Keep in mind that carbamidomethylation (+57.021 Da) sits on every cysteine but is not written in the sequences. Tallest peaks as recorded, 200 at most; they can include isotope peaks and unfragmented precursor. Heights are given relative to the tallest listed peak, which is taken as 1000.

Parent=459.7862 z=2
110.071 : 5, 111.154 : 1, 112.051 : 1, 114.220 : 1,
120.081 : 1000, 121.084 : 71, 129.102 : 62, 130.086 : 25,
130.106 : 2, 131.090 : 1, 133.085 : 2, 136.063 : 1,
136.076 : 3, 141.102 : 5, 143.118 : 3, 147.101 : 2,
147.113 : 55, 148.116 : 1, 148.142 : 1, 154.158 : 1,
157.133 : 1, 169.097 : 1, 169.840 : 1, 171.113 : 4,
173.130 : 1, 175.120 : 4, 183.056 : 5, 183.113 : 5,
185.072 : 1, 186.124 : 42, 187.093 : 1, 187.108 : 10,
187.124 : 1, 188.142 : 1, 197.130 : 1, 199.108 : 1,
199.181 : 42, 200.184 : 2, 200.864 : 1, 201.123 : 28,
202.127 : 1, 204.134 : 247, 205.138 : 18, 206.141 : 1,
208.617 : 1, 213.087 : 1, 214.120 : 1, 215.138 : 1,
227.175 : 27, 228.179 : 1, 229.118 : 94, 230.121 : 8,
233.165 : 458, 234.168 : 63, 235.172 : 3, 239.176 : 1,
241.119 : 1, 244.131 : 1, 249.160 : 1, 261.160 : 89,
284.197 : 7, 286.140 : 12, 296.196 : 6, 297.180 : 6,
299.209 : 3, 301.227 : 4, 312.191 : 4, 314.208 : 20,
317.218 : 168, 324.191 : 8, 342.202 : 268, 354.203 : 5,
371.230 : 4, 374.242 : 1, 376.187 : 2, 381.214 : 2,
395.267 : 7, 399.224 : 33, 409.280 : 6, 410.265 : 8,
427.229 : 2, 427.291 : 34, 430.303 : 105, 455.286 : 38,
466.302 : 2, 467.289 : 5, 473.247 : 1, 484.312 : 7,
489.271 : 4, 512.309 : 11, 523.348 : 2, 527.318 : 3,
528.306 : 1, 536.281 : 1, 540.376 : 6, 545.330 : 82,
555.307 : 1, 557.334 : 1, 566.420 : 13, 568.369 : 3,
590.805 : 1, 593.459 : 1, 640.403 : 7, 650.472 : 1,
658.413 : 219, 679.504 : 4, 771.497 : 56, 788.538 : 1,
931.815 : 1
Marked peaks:
147.11: y1
204.13: y2
317.22: y3
430.30: y4
545.33: y5
658.41: y6
771.50: y7
261.16: b2
374.24: b3
489.27: b4
129.10: y1-H2O
130.09: y1-NH3
186.12: y2-H2O
187.11: y2-NH3
299.21: y3-H2O
527.32: y5-H2O
528.31: y5-NH3
640.40: y6-H2O
233.17: a2
143.12: int. LG-CO
171.11: int. LG
199.18: int. LL-CO
201.12: int. LD-CO
227.18: int. LL
229.12: int. LD
284.20: int. LLG
342.20: int. LLD
399.22: int. DLLG
455.29: int. LLDL
120.08: imm F
121.08: imm F isotope
130.11: y1-H2O isotope
131.09: y1-NH3 isotope
148.12: y1 isotope
200.18: int. LL-CO isotope
202.13: int. LD-CO isotope
205.14: y2 isotope
206.14: y2 2nd isotope
228.18: int. LL isotope
230.12: int. LD isotope
234.17: a2 isotope
235.17: a2 2nd isotope
Candidate peptides:
  FLLDLLGK (almost certain, 99%)
Mods: none; Monoisotopic mass: 917.5586 Da; Error: -0.8 ppm; Bonds covered: 7 of 7

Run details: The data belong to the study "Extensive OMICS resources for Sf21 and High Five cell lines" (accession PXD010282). Species in the dataset: Spodoptera frugiperda and Trichoplusia ni. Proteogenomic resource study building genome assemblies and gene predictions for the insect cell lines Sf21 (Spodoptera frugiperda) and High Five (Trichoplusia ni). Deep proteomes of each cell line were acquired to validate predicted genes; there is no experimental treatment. Recorded for this sample: strain: Sf21; material: cells; extract: tryptic peptides, high pH reversed-phase prefractionated; method: MaxQuant Andromeda peak list, HCD FTMS. Peptides were generated by digestion with trypsin. Multiply charged fragments may be listed at their singly charged m/z, since the data were charge-deconvoluted.